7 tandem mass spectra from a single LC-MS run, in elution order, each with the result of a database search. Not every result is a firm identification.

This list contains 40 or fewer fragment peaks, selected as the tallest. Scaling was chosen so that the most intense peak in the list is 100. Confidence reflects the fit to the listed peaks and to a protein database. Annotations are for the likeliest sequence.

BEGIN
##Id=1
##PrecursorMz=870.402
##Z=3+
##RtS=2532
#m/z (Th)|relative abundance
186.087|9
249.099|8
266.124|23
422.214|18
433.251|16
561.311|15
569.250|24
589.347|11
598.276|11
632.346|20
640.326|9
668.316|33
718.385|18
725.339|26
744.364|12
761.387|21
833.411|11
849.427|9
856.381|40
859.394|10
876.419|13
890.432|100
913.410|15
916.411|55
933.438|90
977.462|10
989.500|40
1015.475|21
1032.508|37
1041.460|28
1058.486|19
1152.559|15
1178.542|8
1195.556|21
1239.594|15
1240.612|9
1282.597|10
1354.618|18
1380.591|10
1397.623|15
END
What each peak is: 186.087 -> QG internal, 249.099 -> b2-NH3, 266.124 -> b2, 422.214 -> b4, 569.250 -> b5, 589.347 -> y5, 640.326 -> a6, 668.316 -> b6, 718.385 -> y6, 725.339 -> b7, 833.411 -> y7, 856.381 -> b8, 890.432 -> y8, 989.500 -> y9, 1152.559 -> y10
Putative IDs:
  HQGVM[+15.9949]VGMGLK[+27.9949]DC[+57.0215]YVGDEAQSKR (confidence 0.85)

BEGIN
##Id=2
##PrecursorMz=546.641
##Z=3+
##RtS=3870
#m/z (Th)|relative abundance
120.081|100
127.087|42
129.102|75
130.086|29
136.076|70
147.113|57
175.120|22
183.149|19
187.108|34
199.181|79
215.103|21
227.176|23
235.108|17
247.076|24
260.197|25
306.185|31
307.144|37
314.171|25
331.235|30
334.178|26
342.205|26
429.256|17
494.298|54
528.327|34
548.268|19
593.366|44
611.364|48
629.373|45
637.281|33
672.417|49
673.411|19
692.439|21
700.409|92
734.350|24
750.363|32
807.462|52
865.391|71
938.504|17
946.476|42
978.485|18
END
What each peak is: 129.102 -> y1-H2O, 130.086 -> y1-NH3, 136.076 -> immonium Y, 147.113 -> y1, 187.108 -> DV-CO internal, 215.103 -> DV internal, 235.108 -> YA internal, 247.076 -> MD internal, 260.197 -> y2, 306.185 -> b5-H2O²⁺, 314.171 -> DVV internal, 331.235 -> y3, 334.178 -> VYA internal, 429.256 -> b3, 494.298 -> y4, 528.327 -> b4, 593.366 -> y5, 611.364 -> b5-H2O, 629.373 -> b5, 672.417 -> a6, 692.439 -> y6, 700.409 -> b6, 807.462 -> y7, 938.504 -> y8, 946.476 -> b8
Putative IDs:
  RK[+43.0058]TVTAMDVVYALK (confidence 0.85)

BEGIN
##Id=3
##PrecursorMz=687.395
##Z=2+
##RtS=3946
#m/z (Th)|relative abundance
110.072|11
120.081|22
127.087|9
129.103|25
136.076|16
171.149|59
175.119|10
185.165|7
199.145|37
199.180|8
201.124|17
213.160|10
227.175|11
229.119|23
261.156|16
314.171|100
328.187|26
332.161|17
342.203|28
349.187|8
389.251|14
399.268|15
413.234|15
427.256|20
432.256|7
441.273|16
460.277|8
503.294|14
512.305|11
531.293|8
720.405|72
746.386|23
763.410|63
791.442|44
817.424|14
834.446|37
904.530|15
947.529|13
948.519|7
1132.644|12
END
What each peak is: 129.103 -> y1-H2O, 136.076 -> immonium Y, 171.149 -> a2, 199.145 -> b2, 199.180 -> LL-CO internal, 201.124 -> DL-CO internal, 227.175 -> LL internal, 229.119 -> DL internal, 261.156 -> y3, 314.171 -> b3, 328.187 -> VDL internal, 332.161 -> APY internal, 342.203 -> DLL internal, 427.256 -> b4, 432.256 -> y4, 441.273 -> VDLL internal, 503.294 -> y5, 746.386 -> y7-NH3, 763.410 -> y7, 817.424 -> y8-NH3, 834.446 -> y8, 947.529 -> y9
Putative IDs:
  VVDLLAPYAK[+43.0058]GGK (confidence 0.90)

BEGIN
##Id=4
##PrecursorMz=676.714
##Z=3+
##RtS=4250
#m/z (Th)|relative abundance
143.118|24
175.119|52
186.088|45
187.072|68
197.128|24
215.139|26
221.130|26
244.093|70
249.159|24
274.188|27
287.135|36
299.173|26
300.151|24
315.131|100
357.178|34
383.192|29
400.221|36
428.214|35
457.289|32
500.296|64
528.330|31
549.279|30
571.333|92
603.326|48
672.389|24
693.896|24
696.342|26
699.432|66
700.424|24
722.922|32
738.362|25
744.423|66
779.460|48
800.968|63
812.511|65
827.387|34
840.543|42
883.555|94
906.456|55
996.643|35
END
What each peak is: 175.119 -> y1, 186.088 -> b3, 187.072 -> GE internal, 197.128 -> LT-H2O internal, 215.139 -> LT internal, 244.093 -> DQ internal, 287.135 -> a4, 315.131 -> b4, 357.178 -> DQL internal, 400.221 -> a5, 428.214 -> b5, 500.296 -> y4, 571.333 -> y5, 693.896 -> y12²⁺, 699.432 -> y6, 744.423 -> y13²⁺, 800.968 -> y14²⁺, 812.511 -> y7, 883.555 -> y8, 996.643 -> y9
Putative IDs:
  AGGEILTFDQLALKAPK[+43.0058]GR (confidence 0.75)
  AGGEILTFDQLALK[+43.0058]APKGR (confidence 0.15)

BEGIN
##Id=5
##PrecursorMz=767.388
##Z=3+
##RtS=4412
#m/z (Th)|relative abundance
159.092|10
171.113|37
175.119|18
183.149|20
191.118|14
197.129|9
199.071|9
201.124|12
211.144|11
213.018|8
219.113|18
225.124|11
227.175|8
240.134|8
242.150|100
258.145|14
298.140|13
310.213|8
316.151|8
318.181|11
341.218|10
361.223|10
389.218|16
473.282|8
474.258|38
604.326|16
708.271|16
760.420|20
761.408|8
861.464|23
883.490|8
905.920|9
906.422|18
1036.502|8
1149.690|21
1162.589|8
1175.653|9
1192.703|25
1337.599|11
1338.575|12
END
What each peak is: 199.071 -> b2-H2O, 258.145 -> y2-NH3, 298.140 -> b3-H2O, 316.151 -> b3, 389.218 -> y3, 1036.502 -> y9
Putative IDs:
  ESVLIISTDPAHNISDAFNQK picked at isotope +1 (confidence 0.55)

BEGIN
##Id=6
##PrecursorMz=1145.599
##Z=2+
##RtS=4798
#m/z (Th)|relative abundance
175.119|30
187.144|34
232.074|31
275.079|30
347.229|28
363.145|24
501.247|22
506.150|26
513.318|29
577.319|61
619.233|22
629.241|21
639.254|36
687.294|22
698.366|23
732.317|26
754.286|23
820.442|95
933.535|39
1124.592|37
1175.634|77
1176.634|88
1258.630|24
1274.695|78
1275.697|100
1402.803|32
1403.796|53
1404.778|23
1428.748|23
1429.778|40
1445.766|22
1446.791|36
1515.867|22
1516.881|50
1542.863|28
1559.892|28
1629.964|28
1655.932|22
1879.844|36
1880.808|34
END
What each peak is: 232.074 -> b2, 347.229 -> y3, 501.247 -> NC[+57.0215]LL internal, 506.150 -> b4, 577.319 -> y5, 619.233 -> b5, 732.317 -> b6, 820.442 -> y8, 933.535 -> y9, 1175.634 -> y11, 1176.634 -> y11 M+1, 1274.695 -> y12, 1275.697 -> y12 M+1
Putative IDs:
  AC[+57.0215]NC[+57.0215]LLLK[+43.0058]VNQIGSVTESIK (confidence 0.75)

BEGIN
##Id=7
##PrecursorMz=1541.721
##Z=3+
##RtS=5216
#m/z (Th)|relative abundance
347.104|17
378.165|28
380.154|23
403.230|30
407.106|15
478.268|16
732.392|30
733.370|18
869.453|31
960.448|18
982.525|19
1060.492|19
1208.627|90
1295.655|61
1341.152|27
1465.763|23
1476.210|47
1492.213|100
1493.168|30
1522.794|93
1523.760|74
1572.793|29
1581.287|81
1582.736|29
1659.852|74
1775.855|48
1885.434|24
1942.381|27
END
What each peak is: 347.104 -> DAC[+57.0215] internal, 378.165 -> b3, 403.230 -> y3, 407.106 -> C[+57.0215]MD internal, 732.392 -> y6, 869.453 -> y7, 982.525 -> y8, 1208.627 -> y10, 1295.655 -> y11, 1465.763 -> y13, 1476.210 -> y26²⁺, 1522.794 -> y14, 1523.760 -> y27-H2O²⁺, 1572.793 -> y28-NH3²⁺, 1581.287 -> y28²⁺, 1659.852 -> y15
Putative IDs:
  VYDAC[+57.0215]MDAFDC[+57.0215]LPLSALMNQQFLC[+57.0215]VHGGLSPEIHTLDDIR picked at isotope +1 (confidence 0.85)

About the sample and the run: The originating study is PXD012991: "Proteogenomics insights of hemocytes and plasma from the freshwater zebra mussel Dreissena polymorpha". Sample organism: Dreissena polymorpha. Proteolytic enzyme: trypsin. The instrument was Q Exactive.